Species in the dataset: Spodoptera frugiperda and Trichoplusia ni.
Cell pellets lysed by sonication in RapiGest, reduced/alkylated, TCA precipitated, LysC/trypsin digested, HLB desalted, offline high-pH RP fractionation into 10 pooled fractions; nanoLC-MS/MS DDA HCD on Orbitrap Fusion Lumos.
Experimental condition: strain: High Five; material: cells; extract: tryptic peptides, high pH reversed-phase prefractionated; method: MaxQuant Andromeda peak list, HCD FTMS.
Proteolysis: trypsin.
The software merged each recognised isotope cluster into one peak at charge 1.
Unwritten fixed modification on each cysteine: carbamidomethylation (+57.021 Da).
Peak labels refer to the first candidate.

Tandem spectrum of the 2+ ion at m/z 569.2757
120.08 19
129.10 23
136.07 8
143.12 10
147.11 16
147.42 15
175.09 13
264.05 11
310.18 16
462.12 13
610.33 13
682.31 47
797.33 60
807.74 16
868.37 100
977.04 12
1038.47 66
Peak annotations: 147.11 y1 +K, 310.18 y2 +Y, 682.31 y6, 797.33 y7 +D, 868.37 y8 +A, 1038.47 y10 +GL, 129.10 a2, 136.07 Y immonium
Assignment: VGLADN(deam)AEGYK
Est. probability: 90%
Precursor error: +1.6 ppm | Cleavages seen: 6 of 10 | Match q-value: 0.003 | Measured neutral mass: 1136.537 Da | Order not shown by the fragments: G2-L3, N6-G9